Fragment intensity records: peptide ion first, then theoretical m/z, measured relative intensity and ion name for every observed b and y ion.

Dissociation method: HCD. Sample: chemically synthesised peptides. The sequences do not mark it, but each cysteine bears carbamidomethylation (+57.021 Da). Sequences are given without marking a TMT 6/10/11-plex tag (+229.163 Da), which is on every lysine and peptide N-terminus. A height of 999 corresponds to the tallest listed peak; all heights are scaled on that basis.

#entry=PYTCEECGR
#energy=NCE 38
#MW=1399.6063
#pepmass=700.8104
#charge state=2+
# m/z|相対強度|帰属
175.119|999|y1
392.171|679|y3
490.286|320|b2
521.214|310|y4
591.334|250|b3
650.256|120|y5
751.365|420|b4
810.287|210|y6
880.407|480|b5
911.335|280|y7
1009.450|440|b6
1074.398|290|y8
1169.480|180|b7

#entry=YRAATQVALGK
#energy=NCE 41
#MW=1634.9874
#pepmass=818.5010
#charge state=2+
# m/z|相対強度|帰属
376.276|999|y1
393.234|220|b1
433.297|759|y2
460.761|70|b6++
545.814|120|b8++
546.381|410|y3
549.335|250|b2
617.418|420|y4
620.372|80|b3
622.388|80|y10++
716.487|200|y5
792.457|60|b5
844.545|60|y6
920.515|140|b6
945.593|110|y7
1016.630|60|y8
1019.584|60|b7
1087.667|130|y9
1090.621|80|b8
1203.705|100|b9

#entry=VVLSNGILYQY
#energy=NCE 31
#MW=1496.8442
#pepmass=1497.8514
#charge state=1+
# m/z|相対強度|帰属
310.140|20|y2
329.239|290|b1
428.307|440|b2
473.203|20|y3
541.391|410|b3
628.423|280|b4
742.466|280|b5
799.488|819|b6
912.572|999|b7
1025.656|889|b8
1188.719|390|b9
1316.778|200|b10

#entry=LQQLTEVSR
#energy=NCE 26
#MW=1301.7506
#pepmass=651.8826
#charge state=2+
# m/z|相対強度|帰属
175.119|649|y1
262.151|90|y2
343.254|709|b1
361.219|749|y3
471.313|380|b2
490.262|80|y4
591.310|200|y5
599.371|350|b3
704.394|210|y6
712.456|360|b4
813.503|260|b5
832.452|270|y7
942.546|999|b6
960.511|769|y8
1041.614|390|b7
1128.646|410|b8

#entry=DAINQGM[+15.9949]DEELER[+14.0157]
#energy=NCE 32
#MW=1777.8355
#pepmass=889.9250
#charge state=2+
# m/z|相対強度|帰属
189.135|829|y1
345.197|999|b1
416.234|619|b2
431.261|290|y3
529.318|819|b3
560.304|220|y4
643.361|470|b4
689.346|869|y5
771.420|450|b5
804.373|120|y6
828.441|200|b6
975.477|60|b7
1008.430|130|y8
1090.504|230|b8
1219.546|70|b9
1250.532|230|y10
1348.589|110|b10
1363.616|80|y11
1434.653|210|y12
1590.715|110|b12

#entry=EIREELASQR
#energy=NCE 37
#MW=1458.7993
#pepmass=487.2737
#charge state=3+
# m/z|相対強度|帰属
175.119|999|y1
231.127|11|y4++
287.669|22|y5++
303.178|101|y2
314.703|314|b3++
359.213|595|b1
379.224|123|b4++
390.210|460|y3
443.745|662|b5++
461.247|965|y4
472.297|281|b2
494.762|45|y8++
500.287|370|b6++
535.806|561|b7++
551.304|999|y9++
574.331|662|y5
579.322|460|b8++
643.351|404|b9++
703.373|314|y6
832.416|337|y7
886.483|34|b5
999.567|45|b6
1070.604|22|b7
1157.636|45|b8

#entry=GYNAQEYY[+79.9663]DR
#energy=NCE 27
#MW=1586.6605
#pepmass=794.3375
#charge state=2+
# m/z|相対強度|帰属
175.119|999|y1
287.192|120|b1
290.146|70|y2
450.255|170|b2
564.298|250|b3
635.335|210|b4
696.239|410|y4
763.394|280|b5
825.281|60|y5
892.436|450|b6
1024.377|140|y7
1055.500|120|b7
1138.420|90|y8
1301.483|90|y9
1413.556|490|b9

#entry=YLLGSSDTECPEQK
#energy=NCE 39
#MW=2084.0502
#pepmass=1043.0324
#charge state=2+
# m/z|相対強度|帰属
376.276|360|y1
393.234|999|b1
504.334|300|y2
506.318|709|b2
619.402|300|b3
633.377|30|y3
676.423|180|b4
730.430|519|y4
763.455|90|b5
850.487|30|b6
890.460|190|y5
965.514|190|b7
1019.503|40|y6
1066.562|50|b8
1120.551|70|y7
1195.604|70|b9
1235.578|10|y8
1322.610|20|y9
1355.635|30|b10
1466.663|30|y11

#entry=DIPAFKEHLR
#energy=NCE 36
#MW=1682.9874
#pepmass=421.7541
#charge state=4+
# m/z|相対強度|帰属
175.119|310|y1
213.135|100|y3++
277.656|10|y4++
288.203|170|y2
304.526|30|y5+++
345.197|999|b1
353.548|60|y6+++
377.228|20|y7+++
409.578|90|y8+++
425.262|190|y3
447.273|20|y9+++
456.285|400|y5++
458.281|999|b2
529.819|460|y6++
554.305|90|y4
555.334|50|b3
565.338|380|y7++
565.852|290|b6++
613.864|130|y8++
626.371|150|b4
630.374|20|b7++
755.445|10|b9++

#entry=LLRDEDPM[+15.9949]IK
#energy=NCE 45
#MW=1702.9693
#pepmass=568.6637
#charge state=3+
# m/z|相対強度|帰属
306.723|110|b3++
343.254|300|b1
364.237|350|b4++
367.228|10|y4++
376.276|579|y1
428.758|260|b5++
456.338|220|b2
486.272|999|b6++
489.360|350|y2
534.798|60|b7++
612.439|20|b3
636.395|20|y3
727.466|40|b4
733.448|40|y4
856.509|50|b5
971.536|190|b6
1328.708|20|b9

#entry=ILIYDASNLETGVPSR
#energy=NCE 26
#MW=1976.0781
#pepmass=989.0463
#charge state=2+
# m/z|相対強度|帰属
175.119|160|y1
262.151|10|y2
343.254|999|b1
359.204|709|y3
456.338|789|b2
458.272|30|y4
515.294|310|y5
569.422|879|b3
616.341|400|y6
732.486|310|b4
745.384|100|y7
847.513|949|b5
858.468|120|y8
918.550|160|b6
972.511|110|y9
1005.582|70|b7
1059.543|180|y10
1119.625|90|b8
1130.580|869|y11
1232.709|100|b9
1245.607|310|y12
1361.751|200|b10
1408.670|609|y13
1462.799|110|b11
1519.821|40|b12
1521.754|330|y14
1618.889|260|b13
1634.838|430|y15
1802.974|30|b15

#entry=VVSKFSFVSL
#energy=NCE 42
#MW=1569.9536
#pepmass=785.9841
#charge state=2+
# m/z|相対強度|帰属
132.102|40|y1
219.134|90|y2
329.239|779|b1
428.307|400|b2
510.336|340|b5++
515.339|200|b3
553.852|999|b6++
627.387|559|b7++
676.921|160|b8++
720.437|70|b9++
872.597|40|b4
1019.665|20|b5
1056.629|30|y7
1106.697|30|b6
1143.661|80|y8
1242.729|60|y9
1253.766|20|b7

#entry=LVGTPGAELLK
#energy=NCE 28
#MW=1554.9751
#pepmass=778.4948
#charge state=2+
# m/z|相対強度|帰属
343.254|609|b1
376.276|380|y1
442.323|609|b2
478.803|100|y7++
489.360|150|y2
499.344|180|b3
600.392|999|b4
602.444|170|y3
731.486|100|y4
802.524|60|y5
825.503|70|b7
859.545|60|y6
954.546|150|b8
956.598|859|y7
1057.646|70|y8
1067.630|100|b9
1114.667|400|y9
1180.714|170|b10
1213.735|310|y10